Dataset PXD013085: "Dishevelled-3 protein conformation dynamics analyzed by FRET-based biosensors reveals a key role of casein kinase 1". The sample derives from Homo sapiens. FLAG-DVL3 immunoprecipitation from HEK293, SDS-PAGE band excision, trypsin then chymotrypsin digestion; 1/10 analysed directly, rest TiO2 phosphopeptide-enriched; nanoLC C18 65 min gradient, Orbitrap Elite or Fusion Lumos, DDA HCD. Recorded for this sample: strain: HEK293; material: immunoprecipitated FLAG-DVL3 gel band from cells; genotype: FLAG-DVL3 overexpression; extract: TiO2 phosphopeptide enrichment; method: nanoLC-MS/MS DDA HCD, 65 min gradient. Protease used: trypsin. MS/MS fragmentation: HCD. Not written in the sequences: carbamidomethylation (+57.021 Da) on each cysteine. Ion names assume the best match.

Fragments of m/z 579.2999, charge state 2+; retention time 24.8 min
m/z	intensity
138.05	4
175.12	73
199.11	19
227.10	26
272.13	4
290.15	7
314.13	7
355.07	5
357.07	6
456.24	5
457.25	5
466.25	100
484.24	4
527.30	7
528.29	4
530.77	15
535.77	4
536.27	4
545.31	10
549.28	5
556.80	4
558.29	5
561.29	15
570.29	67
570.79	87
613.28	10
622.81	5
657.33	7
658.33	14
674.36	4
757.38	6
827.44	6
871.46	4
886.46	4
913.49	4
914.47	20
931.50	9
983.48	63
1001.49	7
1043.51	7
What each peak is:
175.12: y(1)
290.15: y(2)
545.31: y(4)
674.36: y(5)
931.50: y(8)
466.25: y(8)²⁺
530.77: y(9)²⁺
227.10: b(2)
314.13: b(3)
484.24: b(5)
613.28: b(6)
983.48: b(9)
272.13: y(2)-H2O
527.30: y(4)-H2O
528.29: y(4)-NH3
657.33: y(5)-NH3
827.44: y(7)-NH3
913.49: y(8)-H2O
914.47: y(8)-NH3
457.25: y(8)-H2O²⁺
1043.51: y(9)-NH3
199.11: a(2)
456.24: a(5)
570.29: prec-H2O²⁺
570.79: prec-NH3²⁺
Top candidate: PESGLEVRDR, high, 99%
Modifications: none
Molecular formula: C47H80N16O18
Precursor mass error: +1.4 ppm
Intensity explained: 86%
Order not fixed by the main ion series: G4-L5, V7-R8